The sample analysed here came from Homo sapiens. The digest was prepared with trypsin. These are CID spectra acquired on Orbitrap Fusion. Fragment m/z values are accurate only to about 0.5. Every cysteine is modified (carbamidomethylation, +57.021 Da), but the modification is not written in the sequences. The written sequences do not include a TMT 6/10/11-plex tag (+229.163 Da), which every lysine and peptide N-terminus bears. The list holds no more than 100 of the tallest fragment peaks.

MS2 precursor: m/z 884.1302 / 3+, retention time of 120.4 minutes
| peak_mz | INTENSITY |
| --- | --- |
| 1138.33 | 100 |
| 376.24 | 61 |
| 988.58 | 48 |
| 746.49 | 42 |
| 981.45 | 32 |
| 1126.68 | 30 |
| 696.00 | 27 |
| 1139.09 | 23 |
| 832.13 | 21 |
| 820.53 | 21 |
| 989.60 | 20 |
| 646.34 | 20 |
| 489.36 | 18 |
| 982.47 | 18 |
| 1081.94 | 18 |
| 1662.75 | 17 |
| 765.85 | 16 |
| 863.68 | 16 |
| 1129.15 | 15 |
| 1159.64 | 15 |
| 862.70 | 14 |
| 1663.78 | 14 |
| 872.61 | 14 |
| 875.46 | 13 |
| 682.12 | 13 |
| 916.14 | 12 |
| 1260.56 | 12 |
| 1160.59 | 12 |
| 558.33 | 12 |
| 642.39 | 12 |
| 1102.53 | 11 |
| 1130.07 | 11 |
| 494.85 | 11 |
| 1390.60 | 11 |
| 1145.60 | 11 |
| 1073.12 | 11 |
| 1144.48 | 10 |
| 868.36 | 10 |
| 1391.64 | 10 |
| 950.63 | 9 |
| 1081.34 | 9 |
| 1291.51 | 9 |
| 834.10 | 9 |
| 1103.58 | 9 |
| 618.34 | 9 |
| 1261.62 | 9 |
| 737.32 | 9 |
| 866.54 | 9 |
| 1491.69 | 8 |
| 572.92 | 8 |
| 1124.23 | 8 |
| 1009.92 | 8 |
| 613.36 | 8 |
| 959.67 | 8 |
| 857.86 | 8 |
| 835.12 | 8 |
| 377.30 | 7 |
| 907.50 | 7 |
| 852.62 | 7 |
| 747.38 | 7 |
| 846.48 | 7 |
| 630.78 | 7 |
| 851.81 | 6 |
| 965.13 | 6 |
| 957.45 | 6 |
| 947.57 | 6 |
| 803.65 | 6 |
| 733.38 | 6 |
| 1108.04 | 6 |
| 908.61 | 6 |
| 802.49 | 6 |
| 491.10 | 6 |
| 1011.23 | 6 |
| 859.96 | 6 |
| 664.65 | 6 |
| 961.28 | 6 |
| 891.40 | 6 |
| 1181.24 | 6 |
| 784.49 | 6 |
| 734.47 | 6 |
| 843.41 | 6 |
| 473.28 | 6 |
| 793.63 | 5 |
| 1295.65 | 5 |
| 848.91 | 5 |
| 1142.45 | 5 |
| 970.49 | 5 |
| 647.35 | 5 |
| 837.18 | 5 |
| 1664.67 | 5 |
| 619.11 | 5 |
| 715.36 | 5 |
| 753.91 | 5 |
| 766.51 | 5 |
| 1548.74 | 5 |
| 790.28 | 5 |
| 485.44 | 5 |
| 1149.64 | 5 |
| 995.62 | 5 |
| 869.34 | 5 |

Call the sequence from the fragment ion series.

The precursor is at m/z 884.1302, its charge is 3+, and its neutral mass is 2649.369 Da.

Take water plus a proton (19.018) as the start and read the y series from the C-terminus:
y1 376.24: +357.22 = K(+229.16)
y2 489.36: +113.12 = L/I
y3 618.34: +128.98 = E
y4 733.38: +115.04 = D
y5 820.53: +87.15 = S
y6 891.40: +70.87 = A
y7 988.58: +97.18 = P
y8 1102.53: +113.95 = N
y9 1159.64: +57.11 = G
y10 1260.56: +100.92 = T
How far from the last y ion to MH+? 1389.82 = residues left unassigned

b ladder from the N-terminus, baseline proton = 1.007:
b ion 558.33: +557.32 = residues left unassigned
b ion 981.45: +423.12 = residues left unassigned
b ion 1144.48: +163.03 = Y
b ion 1291.51: +147.03 = perhaps F, or M(+15.99)
b ion 1390.60: +99.09 = V
b ion 1491.69: +101.09 = T
b ion 1548.74: +57.05 = G
b ion 1662.75: +114.01 = N

Partial sequence: (557.32 Da)(423.12 Da)Y(147.03 Da)VTGNPASDELK. L = Leu or Ile.

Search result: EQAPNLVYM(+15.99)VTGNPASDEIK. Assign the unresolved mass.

(+229.16)-EQA weighs 557.301, for the gap of 557.32.
PNLV weighs 423.248, for the gap of 423.12.
M(+15.99) weighs 147.035, for the gap of 147.03.
Its calculated mass is 2649.373 Da, and the precursor gives 2649.369.

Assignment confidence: secure, 99%
Ion assignments:
mz,ion
1138.33,b19++
376.24,y1+
988.58,y7+
746.49,b11++
981.45,b7+
1126.68,b8-H2O+
696.00,b10++
832.13,b13++
820.53,y5+
989.60,y7+ M+1
646.34,b9++
489.36,y2+
982.47,b7+ M+1
1662.75,b13+
765.85,b12-H2O++
1129.15,b19-H2O++
1159.64,y9+
1663.78,b13+ M+1
916.14,b15++
1260.56,y10+
1160.59,y9+ M+1
558.33,b3+
1102.53,y8+
494.85,y7++
1390.60,b10+
1144.48,b8+
1391.64,b10+ M+1
950.63,b16-H2O++
1291.51,b9+
1103.58,y8+ M+1
618.34,y3+
1261.62,y10+ M+1
1491.69,b11+
572.92,b8++
959.67,b16++
377.30,y1+ M+1
630.78,y10++
733.38,y4+
802.49,y5-H2O+
891.40,y6+
970.49,y7-H2O+
715.36,y4-H2O+
753.91,y12++
1548.74,b12+